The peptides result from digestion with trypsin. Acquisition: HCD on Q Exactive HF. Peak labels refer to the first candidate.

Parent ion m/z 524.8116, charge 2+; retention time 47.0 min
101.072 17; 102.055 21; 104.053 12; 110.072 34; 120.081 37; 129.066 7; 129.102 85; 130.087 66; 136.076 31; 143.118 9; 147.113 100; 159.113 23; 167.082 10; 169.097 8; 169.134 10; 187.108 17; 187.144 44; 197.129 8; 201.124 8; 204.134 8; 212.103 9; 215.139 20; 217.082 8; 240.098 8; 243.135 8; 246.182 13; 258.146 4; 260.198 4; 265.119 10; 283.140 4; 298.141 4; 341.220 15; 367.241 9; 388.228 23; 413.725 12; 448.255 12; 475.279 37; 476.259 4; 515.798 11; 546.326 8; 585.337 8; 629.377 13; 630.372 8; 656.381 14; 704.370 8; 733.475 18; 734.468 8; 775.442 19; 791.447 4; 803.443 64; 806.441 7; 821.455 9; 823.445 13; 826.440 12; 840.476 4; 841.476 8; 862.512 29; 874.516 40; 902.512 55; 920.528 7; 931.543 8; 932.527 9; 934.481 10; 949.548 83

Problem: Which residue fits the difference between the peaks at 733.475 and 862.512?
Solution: They sit 129.037 apart, and that matches glutamate (E) (residue mass 129.043).

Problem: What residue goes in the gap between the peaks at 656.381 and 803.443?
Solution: The gap amounts to 147.062; the matching residue is phenylalanine (F) at residue mass 147.068.

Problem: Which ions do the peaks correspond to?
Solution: y1 +K 147.113, y2 +V 246.182, y6 733.475, y6^2 367.241, y7 +E 862.512, y8 +S 949.548, y8^2 475.279, b2 +VS 187.108, b5 +ELR 585.337, b6 +A 656.381, b7 +F 803.443, b8 +V 902.512, y1-H2O 129.102, y1-NH3 130.087, y8-H2O 931.543, y8-NH3 932.527, b2-H2O 169.097, b3-H2O 298.141, a2 159.113, a8 874.516, EL-CO internal 215.139, SE internal 217.082, EL internal 243.135, imm. E 102.055, imm. F 120.081

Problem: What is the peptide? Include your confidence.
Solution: VSELRAFVK
Confidence: 99%

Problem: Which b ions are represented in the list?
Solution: b2, b5, b6, b7 and b8.

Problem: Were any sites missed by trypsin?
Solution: 1 left uncut: after R5.

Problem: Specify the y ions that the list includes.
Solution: y1, y2, y6, y7 and y8.